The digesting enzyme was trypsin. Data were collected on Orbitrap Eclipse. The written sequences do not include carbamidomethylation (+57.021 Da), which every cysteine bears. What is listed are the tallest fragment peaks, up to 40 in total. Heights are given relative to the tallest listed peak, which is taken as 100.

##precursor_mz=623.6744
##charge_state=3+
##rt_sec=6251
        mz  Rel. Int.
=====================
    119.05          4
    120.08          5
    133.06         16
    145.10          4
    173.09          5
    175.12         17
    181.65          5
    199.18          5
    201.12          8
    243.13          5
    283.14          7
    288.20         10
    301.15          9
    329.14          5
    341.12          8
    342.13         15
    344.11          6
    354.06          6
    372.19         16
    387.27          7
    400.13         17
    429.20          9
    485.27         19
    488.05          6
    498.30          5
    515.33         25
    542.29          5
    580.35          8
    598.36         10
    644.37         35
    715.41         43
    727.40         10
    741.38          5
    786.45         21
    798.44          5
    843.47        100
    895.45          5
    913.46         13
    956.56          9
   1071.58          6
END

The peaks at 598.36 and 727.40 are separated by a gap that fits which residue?
Taking the difference yields 129.04, in agreement with glutamate (E), residue mass 129.04.

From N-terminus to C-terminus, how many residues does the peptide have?
18 residues long.

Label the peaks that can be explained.
175.12 [y1 +R]; 288.20 [y2 +I]; 387.27 [y3 +V]; 515.33 [y4 +Q]; 644.37 [y5 +E]; 715.41 [y6 +A]; 786.45 [y7 +A]; 843.47 [y8 +G]; 956.56 [y9 +I]; 1071.58 [y10 +D]; 173.09 [b2 +AT]; 301.15 [b3 +Q]; 372.19 [b4 +A]; 485.27 [b5 +L]; 598.36 [b6 +L]; 727.40 [b7 +E]; 798.44 [b8 +A]; 913.46 [b9 +D]; 498.30 [y4-NH3]; 283.14 [b3-H2O]; 580.35 [b6-H2O]; 895.45 [b9-H2O]; 145.10 [a2]; 243.13 [internal LE]; 329.14 [internal AEQ]; 429.20 [internal LEAD]

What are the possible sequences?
{"ATQALLEADIGAAEQVIR": "99%"}

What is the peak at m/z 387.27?
Identity of m/z 387.27: y3 - the last 3 residues (VIR), charge 1+.

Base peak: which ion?
The peak at m/z 843.47 is y8: the last 8 residues (GAAEQVIR), charge 1+.

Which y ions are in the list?
y1, y2, y3, y4, y5, y6, y7, y8, y9 and y10.